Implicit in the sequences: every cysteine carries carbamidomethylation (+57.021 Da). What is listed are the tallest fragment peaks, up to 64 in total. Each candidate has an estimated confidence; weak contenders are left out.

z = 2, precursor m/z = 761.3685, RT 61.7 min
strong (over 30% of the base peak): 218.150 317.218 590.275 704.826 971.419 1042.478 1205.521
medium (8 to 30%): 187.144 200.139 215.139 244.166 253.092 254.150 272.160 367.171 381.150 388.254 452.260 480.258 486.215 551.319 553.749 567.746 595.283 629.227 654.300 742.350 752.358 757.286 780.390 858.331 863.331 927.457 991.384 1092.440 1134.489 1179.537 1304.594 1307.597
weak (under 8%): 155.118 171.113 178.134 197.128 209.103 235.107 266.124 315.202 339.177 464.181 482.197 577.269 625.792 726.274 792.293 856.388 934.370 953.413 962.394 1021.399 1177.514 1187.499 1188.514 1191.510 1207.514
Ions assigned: 171.113 internal-AV, 187.144 a2, 197.128 b2-H2O, 200.139 y2-H2O, 209.103 internal-AH, 215.139 b2, 218.150 y2, 235.107 internal-YA, 244.166 a3, 253.092 internal-HD, 254.150 b3-H2O, 266.124 internal-GAH, 272.160 b3, 317.218 y3, 367.171 internal-TGAH, 381.150 internal-GAHD, 388.254 y4, 452.260 a5, 480.258 b5, 486.215 b9 2+, 551.319 y5, 567.746 b10 2+, 577.269 b6-H2O, 590.275 y10 2+, 595.283 b6, 625.792 y11 2+, 654.300 y12 2+, 704.826 y13 2+, 742.350 b7, 752.358 parent-H2O 2+, 780.390 y7, 856.388 b8, 927.457 y8, 953.413 b9-H2O, 971.419 b9, 1042.478 y9, 1134.489 b10, 1179.537 y10, 1187.499 b11-H2O, 1205.521 b11, 1304.594 b12, 1307.597 y12
ID: ITGAHDFNDYAVAK
Certainty: firm, 99%
Backbone bonds with an ion: 12 of 13; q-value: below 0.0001; Organism: Ruegeria pomeroyi

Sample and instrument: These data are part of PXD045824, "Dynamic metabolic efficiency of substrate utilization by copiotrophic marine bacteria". Species listed for the study: Alteromonas macleodii and Ruegeria pomeroyi DSS-3. Recorded for this sample: strain: DSS-3; material: cells; medium: acetate. The peptides result from digestion with trypsin. Mass spectrometer: Orbitrap Fusion.